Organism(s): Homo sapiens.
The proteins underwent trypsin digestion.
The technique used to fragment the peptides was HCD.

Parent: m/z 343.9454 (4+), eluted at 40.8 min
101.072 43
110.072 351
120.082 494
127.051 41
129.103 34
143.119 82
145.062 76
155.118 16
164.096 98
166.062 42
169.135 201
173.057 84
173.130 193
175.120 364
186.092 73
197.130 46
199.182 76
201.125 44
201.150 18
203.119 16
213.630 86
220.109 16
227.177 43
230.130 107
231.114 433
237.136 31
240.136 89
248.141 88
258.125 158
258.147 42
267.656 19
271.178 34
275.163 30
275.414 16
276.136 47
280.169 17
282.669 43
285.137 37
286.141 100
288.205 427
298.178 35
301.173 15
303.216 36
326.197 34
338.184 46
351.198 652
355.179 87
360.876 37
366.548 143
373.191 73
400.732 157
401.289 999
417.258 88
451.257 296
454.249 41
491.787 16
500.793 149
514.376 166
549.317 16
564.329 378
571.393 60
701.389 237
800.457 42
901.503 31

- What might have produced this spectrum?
  QFPVTVHFNKR
Estimated confidence: 99%
Could also be: -

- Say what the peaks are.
  351.198: y5^2
120.082: imm. F
564.329: y4
175.120: y1
110.072: imm. H
451.257: y7^2
701.389: y5
169.135: PV-CO internal
173.130: VT-CO internal
258.125: b2-H2O
400.732: y6^2
500.793: y8^2
366.548: y9^3
248.141: a2
417.258: y3
355.179: b3-H2O
373.191: b3
276.136: b2
197.130: PV internal
338.184: TVH internal
201.125: VT internal
282.669: y4^2
101.072: a1
800.457: y6
454.249: b4-H2O
285.137: HF internal
303.216: y2
298.178: PVT internal
237.136: VH internal
901.503: y7
275.163: y9^4
280.169: PVT-H2O internal
275.414: y9^4 13C
549.317: y9^2
491.787: y8-H2O^2
301.173: y7^3